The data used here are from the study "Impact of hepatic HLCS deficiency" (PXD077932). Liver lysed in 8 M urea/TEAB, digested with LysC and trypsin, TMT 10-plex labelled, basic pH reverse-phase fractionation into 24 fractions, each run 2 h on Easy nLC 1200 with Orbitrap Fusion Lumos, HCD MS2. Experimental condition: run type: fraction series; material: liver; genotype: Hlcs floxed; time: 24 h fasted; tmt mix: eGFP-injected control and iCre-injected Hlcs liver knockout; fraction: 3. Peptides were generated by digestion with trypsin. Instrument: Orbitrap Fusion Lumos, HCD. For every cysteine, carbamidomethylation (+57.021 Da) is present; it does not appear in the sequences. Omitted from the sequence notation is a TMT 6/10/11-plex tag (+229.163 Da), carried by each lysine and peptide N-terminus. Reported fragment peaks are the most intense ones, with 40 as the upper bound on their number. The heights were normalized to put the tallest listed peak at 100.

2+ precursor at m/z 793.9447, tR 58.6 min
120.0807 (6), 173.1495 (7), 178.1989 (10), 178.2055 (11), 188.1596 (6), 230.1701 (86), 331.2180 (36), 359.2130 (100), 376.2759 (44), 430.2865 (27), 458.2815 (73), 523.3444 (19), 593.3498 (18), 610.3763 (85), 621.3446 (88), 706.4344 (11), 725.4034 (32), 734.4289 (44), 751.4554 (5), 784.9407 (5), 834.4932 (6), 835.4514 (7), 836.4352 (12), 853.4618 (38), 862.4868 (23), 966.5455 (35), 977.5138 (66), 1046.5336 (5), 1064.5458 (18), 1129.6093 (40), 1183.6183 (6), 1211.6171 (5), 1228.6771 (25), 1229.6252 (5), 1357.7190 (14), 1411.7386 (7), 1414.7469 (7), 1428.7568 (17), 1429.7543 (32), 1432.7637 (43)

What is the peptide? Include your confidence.
  EVYLQDSFK 99%

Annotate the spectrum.
imm F	120.0807
intact tag	230.1701
a1+	331.2180
b1+	359.2130
y1+	376.2759
a2+	430.2865
b2+	458.2815
y2+	523.3444
a3+	593.3498
y3+	610.3763
b3+	621.3446
a4+	706.4344
y4+	725.4034
b4+	734.4289
prec-H2O++	784.9407
a5+	834.4932
y5-H2O+	835.4514
y5-NH3+	836.4352
y5+	853.4618
b5+	862.4868
y6+	966.5455
b6+	977.5138
b7-H2O+	1046.5336
b7+	1064.5458
y7+	1129.6093
a8+	1183.6183
b8+	1211.6171
y8+	1228.6771

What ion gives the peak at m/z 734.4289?
m/z 734.4289 is assigned as b4+, that is, the first 4 residues (EVYL), charge 1+.

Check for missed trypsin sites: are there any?
No site was missed.

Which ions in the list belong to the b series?
b1, b2, b3, b4, b5, b6, b7 and b8.